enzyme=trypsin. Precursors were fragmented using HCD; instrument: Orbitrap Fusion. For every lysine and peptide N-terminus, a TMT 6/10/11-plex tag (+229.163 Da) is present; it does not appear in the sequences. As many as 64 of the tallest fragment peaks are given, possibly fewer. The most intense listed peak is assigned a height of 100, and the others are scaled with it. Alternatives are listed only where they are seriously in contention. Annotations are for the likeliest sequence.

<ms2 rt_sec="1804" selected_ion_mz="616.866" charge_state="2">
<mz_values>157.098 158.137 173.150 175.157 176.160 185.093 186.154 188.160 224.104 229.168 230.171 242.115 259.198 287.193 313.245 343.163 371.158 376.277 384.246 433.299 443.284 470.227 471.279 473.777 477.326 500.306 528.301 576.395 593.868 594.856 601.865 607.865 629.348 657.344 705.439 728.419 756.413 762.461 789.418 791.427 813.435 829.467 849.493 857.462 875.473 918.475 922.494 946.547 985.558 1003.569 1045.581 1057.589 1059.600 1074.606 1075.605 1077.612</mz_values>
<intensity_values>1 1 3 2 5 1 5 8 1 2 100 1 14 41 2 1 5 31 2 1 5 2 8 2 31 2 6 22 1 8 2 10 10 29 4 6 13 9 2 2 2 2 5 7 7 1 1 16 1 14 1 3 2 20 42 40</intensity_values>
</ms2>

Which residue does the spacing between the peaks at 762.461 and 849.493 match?
The match is serine (S): gap 87.032, residue mass 87.032.

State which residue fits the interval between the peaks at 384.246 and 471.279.
The peaks are 87.033 apart, matching serine (S) with residue mass 87.032.

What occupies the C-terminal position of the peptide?
K, that is, lysine.

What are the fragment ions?
230.17 (intact tag); 287.19 (b1); 477.33 (y2); 376.28 (y1); 657.34 (b5); 576.40 (y3); 946.55 (y7); 259.20 (a1); 756.41 (b6); 629.35 (a5); 607.87 (parent-H2O²⁺); 762.46 (y5); 471.28 (b3); 857.46 (b7); 728.42 (a6); 528.30 (b4); 371.16 (internal PSGE); 443.28 (a3); 849.49 (y6); 705.44 (y4); 473.78 (y7²⁺); 384.25 (b2); 470.23 (internal PSGEV); 500.31 (a4); 829.47 (a7); 185.09 (internal PS); 242.12 (internal PSG); 157.10 (internal PS-CO); 224.10 (internal PSG-H2O)

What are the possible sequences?
GPSGEVTK (99%)

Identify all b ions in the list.
b1, b2, b3, b4, b5, b6 and b7.

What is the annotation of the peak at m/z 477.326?
The identity of the m/z 477.326 peak is y2: the last 2 residues (TK), charge 1+.

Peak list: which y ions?
y1, y2, y3, y4, y5, y6 and y7.